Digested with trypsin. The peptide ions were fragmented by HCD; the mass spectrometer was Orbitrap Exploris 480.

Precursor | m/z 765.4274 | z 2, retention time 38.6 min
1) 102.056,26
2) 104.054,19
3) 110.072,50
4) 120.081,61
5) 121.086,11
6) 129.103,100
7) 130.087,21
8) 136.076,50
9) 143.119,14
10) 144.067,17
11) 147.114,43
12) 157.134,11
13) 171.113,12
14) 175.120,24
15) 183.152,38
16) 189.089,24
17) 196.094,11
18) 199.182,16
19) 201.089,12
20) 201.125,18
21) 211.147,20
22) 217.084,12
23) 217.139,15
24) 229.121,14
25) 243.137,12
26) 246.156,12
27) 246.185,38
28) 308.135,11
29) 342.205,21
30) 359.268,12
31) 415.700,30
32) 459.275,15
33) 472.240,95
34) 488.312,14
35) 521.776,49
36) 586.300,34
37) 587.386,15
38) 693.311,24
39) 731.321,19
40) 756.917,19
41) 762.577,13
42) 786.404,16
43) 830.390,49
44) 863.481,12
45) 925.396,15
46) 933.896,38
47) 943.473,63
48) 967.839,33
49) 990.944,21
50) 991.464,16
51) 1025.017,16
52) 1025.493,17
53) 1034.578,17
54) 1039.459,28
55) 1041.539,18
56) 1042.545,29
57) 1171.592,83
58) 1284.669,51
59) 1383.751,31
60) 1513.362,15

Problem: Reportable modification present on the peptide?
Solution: No reportable modification.

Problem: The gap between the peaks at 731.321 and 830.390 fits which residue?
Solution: Spacing 99.069 -> valine (V), residue mass 99.068.

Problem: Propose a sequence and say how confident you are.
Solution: RGDAAEMVLVELVK
Probability: 0.99

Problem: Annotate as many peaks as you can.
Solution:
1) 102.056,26 [Imm-E]
2) 104.054,19 [Imm-M]
3) 110.072,50 [unknown]
4) 120.081,61 [unknown]
5) 121.086,11 [unknown]
6) 129.103,100 [y(1)-H2O]
7) 130.087,21 [y(1)-NH3]
8) 136.076,50 [unknown]
9) 143.119,14 [unknown]
10) 144.067,17 [unknown]
11) 147.114,43 [y(1)]
12) 157.134,11 [unknown]
13) 171.113,12 [unknown]
14) 175.120,24 [unknown]
15) 183.152,38 [unknown]
16) 189.089,24 [unknown]
17) 196.094,11 [unknown]
18) 199.182,16 [unknown]
19) 201.089,12 [int. AE]
20) 201.125,18 [int. VE-CO]
21) 211.147,20 [unknown]
22) 217.084,12 [unknown]
23) 217.139,15 [unknown]
24) 229.121,14 [int. VE]
25) 243.137,12 [int. EL]
26) 246.156,12 [unknown]
27) 246.185,38 [y(2)]
28) 308.135,11 [unknown]
29) 342.205,21 [int. LVE]
30) 359.268,12 [y(3)]
31) 415.700,30 [b(8)^2]
32) 459.275,15 [unknown]
33) 472.240,95 [b(9)^2]
34) 488.312,14 [y(4)]
35) 521.776,49 [b(10)^2]
36) 586.300,34 [b(11)^2]
37) 587.386,15 [y(5)]
38) 693.311,24 [unknown]
39) 731.321,19 [b(7)]
40) 756.917,19 [precursor-NH3^2]
41) 762.577,13 [unknown]
42) 786.404,16 [unknown]
43) 830.390,49 [b(8)]
44) 863.481,12 [unknown]
45) 925.396,15 [unknown]
46) 933.896,38 [unknown]
47) 943.473,63 [b(9)]
48) 967.839,33 [unknown]
49) 990.944,21 [unknown]
50) 991.464,16 [unknown]
51) 1025.017,16 [unknown]
52) 1025.493,17 [unknown]
53) 1034.578,17 [unknown]
54) 1039.459,28 [unknown]
55) 1041.539,18 [unknown]
56) 1042.545,29 [b(10)]
57) 1171.592,83 [b(11)]
58) 1284.669,51 [b(12)]
59) 1383.751,31 [b(13)]
60) 1513.362,15 [unknown]

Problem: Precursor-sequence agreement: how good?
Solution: Against the calculated m/z of 765.4214, the error is +7.8 ppm.